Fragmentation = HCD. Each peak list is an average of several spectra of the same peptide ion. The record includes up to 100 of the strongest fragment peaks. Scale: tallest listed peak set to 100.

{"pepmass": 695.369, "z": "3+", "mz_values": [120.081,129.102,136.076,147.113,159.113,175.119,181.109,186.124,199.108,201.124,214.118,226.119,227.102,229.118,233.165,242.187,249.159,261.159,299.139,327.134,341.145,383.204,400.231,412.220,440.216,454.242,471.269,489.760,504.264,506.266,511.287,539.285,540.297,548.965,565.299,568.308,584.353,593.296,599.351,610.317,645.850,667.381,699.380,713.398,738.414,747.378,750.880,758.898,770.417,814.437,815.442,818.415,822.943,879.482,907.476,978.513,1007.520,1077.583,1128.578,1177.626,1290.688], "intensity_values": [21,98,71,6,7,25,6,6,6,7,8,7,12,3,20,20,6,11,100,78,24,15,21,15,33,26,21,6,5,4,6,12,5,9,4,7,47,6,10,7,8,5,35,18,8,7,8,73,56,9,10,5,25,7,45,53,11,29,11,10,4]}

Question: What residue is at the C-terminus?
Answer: Arginine (R)

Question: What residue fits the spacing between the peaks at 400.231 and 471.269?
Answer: Spacing 71.038 -> alanine (A), residue mass 71.037.

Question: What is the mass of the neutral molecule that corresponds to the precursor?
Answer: 2083.085 Da, where the mass equals 3 times (m/z − 1.00728).

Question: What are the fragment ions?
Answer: 175.119 is y1, 400.231 is y3, 471.269 is y4, 584.353 is y5, 699.380 is y6, 770.417 is y7, 907.476 is y8, 454.242 is y8^2, 978.513 is y9, 489.760 is y9^2, 1077.583 is y10, 1290.688 is y12, 645.850 is y12^2, 758.898 is y14^2, 822.943 is y15^2, 548.965 is y15^3, 879.482 is y16^2, 327.134 is b2, 440.216 is b3, 568.308 is b4, 1007.520 is b8, 504.264 is b8^2, 1177.626 is b10, 750.880 is b13^2, 383.204 is y3-NH3, 814.437 is y15-NH3^2, 299.139 is a2, 412.220 is a3, 186.124 is NV-CO internal, 199.108 is PE-CO internal, 201.124 is DI-CO internal, 214.118 is NV internal, 226.119 is PQ internal, 227.102 is PE internal, 229.118 is DI internal, 242.187 is IK internal, 341.145 is PEN internal, 539.285 is PENVV internal, 610.317 is PENVVA internal, 136.076 is immonium Y, 540.297 is PENVV internal 13C

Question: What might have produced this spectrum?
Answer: YYIKPENVVAHADIAPQR
Assignment confidence: 99%